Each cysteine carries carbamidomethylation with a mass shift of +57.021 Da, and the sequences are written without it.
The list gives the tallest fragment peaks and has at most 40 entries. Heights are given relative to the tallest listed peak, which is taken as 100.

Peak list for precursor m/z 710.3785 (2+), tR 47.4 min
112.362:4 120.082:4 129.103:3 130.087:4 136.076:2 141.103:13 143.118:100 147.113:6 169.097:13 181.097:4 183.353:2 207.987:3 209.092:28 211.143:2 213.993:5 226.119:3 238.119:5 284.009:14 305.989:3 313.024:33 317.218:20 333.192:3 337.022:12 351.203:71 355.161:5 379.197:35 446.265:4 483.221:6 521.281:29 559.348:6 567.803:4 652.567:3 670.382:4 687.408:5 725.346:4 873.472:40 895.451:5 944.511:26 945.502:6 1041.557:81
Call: (-17.03)-QPGLPAGEQLEGLK (prob. 99%)
PTMs: cyclisation to pyroglutamate on the N-terminus
Calculated mass: 1418.7405 Da
Precursor error: +1.3 ppm
Protein: Cell division cycle-associated protein 3 (CDCA3, Q99618)
Protein positions: 46-59
Organism: Homo sapiens
Order not shown by the fragments: Q1-P2, G3-L4, G7-E8, G12-L13
Peaks accounted for:
112.362 4 ?
120.082 4 ?
129.103 3 y1-H2O
130.087 4 y1-NH3
136.076 2 ?
141.103 13 internal PA-CO
143.118 100 ?
147.113 6 y1
169.097 13 internal PA
181.097 4 a2
183.353 2 ?
207.987 3 ?
209.092 28 b2
211.143 2 internal LP
213.993 5 ?
226.119 3 internal PAG
238.119 5 a3
284.009 14 ?
305.989 3 ?
313.024 33 ?
317.218 20 y3
333.192 3 ?
337.022 12 ?
351.203 71 a4
355.161 5 internal PAGE
379.197 35 b4
446.265 4 y4
483.221 6 internal PAGEQ
521.281 29 y10++
559.348 6 y5
567.803 4 ?
652.567 3 ?
670.382 4 y6-NH3
687.408 5 y6
725.346 4 ?
873.472 40 y8
895.451 5 ?
944.511 26 y9
945.502 6 ?
1041.557 81 y10

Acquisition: Sample from Homo sapiens. Fragmentation type: HCD.